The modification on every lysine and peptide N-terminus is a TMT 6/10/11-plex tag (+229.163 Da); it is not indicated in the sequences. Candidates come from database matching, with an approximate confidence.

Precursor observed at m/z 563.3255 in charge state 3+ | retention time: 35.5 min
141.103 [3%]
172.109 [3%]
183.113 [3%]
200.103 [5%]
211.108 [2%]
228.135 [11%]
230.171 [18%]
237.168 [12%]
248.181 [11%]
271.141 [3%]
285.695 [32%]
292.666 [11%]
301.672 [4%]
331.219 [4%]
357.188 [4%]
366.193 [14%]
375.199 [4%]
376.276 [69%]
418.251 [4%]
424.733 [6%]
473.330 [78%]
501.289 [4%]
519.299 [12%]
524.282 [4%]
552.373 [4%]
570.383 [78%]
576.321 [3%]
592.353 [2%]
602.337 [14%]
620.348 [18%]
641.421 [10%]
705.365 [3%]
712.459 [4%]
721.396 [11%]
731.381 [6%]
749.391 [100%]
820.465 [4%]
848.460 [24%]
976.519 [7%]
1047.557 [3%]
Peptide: TSTTEVQAAPPK
Match confidence: confident
Molecular formula: C68[13C]8H128N16[15N]2O24
Theoretical neutral mass: 1686.9558 Da
Matched intensity: 88%
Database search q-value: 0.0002
Neutral mass: 1686.955 Da
Identified fragments:
141.103 [3%] "?"
172.109 [3%] "int(QA-CO)"
183.113 [3%] "?"
200.103 [5%] "int(QA)"
211.108 [2%] "?"
228.135 [11%] "int(VQ)"
230.171 [18%] "cleaved tag"
237.168 [12%] "y2^2"
248.181 [11%] "?"
271.141 [3%] "int(QAA)"
285.695 [32%] "y3^2"
292.666 [11%] "?"
301.672 [4%] "?"
331.219 [4%] "b1"
357.188 [4%] "?"
366.193 [14%] "?"
375.199 [4%] "?"
376.276 [69%] "y1"
418.251 [4%] "b2"
424.733 [6%] "?"
473.330 [78%] "y2"
501.289 [4%] "b3-H2O"
519.299 [12%] "b3"
524.282 [4%] "?"
552.373 [4%] "y3-H2O"
570.383 [78%] "y3"
576.321 [3%] "?"
592.353 [2%] "a4"
602.337 [14%] "b4-H2O"
620.348 [18%] "b4"
641.421 [10%] "y4"
705.365 [3%] "?"
712.459 [4%] "y5"
721.396 [11%] "a5"
731.381 [6%] "b5-H2O"
749.391 [100%] "b5"
820.465 [4%] "a6"
848.460 [24%] "b6"
976.519 [7%] "b7"
1047.557 [3%] "b8"

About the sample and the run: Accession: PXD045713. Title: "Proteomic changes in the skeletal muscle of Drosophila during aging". Taxonomy: Drosophila melanogaster. Peptides were produced with trypsin as the protease. Instrument: Orbitrap Fusion; fragmentation: HCD.